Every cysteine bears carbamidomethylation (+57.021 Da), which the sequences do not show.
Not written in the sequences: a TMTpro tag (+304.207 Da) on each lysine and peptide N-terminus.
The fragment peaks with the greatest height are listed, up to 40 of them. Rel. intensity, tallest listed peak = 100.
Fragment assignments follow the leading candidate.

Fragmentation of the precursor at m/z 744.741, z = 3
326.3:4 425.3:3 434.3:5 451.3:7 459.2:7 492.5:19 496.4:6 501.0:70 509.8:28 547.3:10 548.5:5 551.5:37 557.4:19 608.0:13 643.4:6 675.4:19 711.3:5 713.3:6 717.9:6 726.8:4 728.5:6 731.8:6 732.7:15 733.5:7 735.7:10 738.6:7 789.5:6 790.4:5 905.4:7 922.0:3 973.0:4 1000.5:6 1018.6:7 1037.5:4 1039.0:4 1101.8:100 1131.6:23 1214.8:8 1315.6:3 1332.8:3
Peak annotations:
m/z 425.3: y3 +HLR
m/z 496.4: y4 +A
m/z 643.4: y5 +F
m/z 905.4: y7 +DF
m/z 1101.8: y9 +PV
m/z 551.5: y9²⁺
m/z 1214.8: y10 +L
m/z 608.0: y10²⁺
m/z 1315.6: y11 +T
m/z 434.3: b1 +E
m/z 547.3: b2 +I
m/z 675.4: b3 +Q
m/z 789.5: b4 +N
m/z 1018.6: b6 +QT
m/z 509.8: b6²⁺
m/z 1131.6: b7 +L
m/z 973.0: b14²⁺
m/z 1000.5: b6-H2O
m/z 501.0: b6-H2O²⁺
m/z 548.5: b2 iso1
Interpretation: EIQNQTLPVDFFAHLR
Match probability: 99%
Modifications: only the fixed ones; Elemental formula: C96[13C]7H159N25[15N]2O28; Calculated monoisotopic mass: 2231.2023 Da; Matched intensity: 71%; Cleavages seen: 12 of 15; From protein: Methionine synthase reductase (MTRR, Q9UBK8); Position in protein: 75-90; Precursor neutral mass: 2231.201 Da; Stretches of unproven order: P8-V9, D10-F11, L15-R16

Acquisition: The sample was obtained from Homo sapiens. The study maps ERK-dependent protein and phosphosite changes in KRAS mutant pancreatic cancer cell lines treated with the selective ERK1/2 inhibitor SCH772984 or DMSO for 1 and 24 h. Each cell line forms one TMTpro 16-plex set (quadruplicates per condition and time), fractionated by high-pH reversed phase and analysed for global proteome and Fe-NTA/TiO2-enriched phosphoproteome. Experimental condition: material: cultured cells; health: pancreatic ductal adenocarcinoma (KRAS mutant); extract: total peptides (global proteome); multiplexed conditions: SCH772984 1 uM vs vehicle (DMSO), 1 h and 24 h; fraction: 15. Protease: trypsin. Precursors were fragmented using CID; instrument: Orbitrap Fusion Lumos. The fragment scans are low resolution (about ±0.5 m/z).